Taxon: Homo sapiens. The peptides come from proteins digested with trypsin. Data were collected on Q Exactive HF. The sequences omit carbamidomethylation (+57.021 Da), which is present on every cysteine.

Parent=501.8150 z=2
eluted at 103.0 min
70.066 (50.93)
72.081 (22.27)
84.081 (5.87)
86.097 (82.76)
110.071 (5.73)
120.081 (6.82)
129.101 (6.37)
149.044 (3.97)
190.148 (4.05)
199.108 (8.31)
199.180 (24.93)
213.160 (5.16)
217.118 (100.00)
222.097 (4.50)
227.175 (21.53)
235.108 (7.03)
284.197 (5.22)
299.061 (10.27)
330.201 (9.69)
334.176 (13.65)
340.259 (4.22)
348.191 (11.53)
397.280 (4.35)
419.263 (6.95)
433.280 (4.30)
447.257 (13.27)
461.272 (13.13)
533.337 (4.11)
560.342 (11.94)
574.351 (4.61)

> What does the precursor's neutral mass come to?
That works out to 1001.615 Da: (m/z − 1.00728) × 2.

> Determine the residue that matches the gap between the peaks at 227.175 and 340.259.
The residue matching the gap of 113.084 is leucine or isoleucine (L/I), residue mass 113.084.

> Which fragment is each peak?
y(2)+ = 217.118, y(3)+ = 330.201, b(2)+ = 227.175, b(3)+ = 340.259, y(2)-H2O+ = 199.108, a(2)+ = 199.180, internal-VL = 213.160, internal-YA = 235.108, internal-AVL = 284.197, internal-YAV = 334.176, internal-IYA = 348.191, internal-IYAV = 447.257, internal-LIYA = 461.272, imm. P = 70.066, imm. V = 72.081, imm. L/I = 86.097

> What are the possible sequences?
LLIYAVLPT
Certainty: 0.99
Alternative assignments: n/a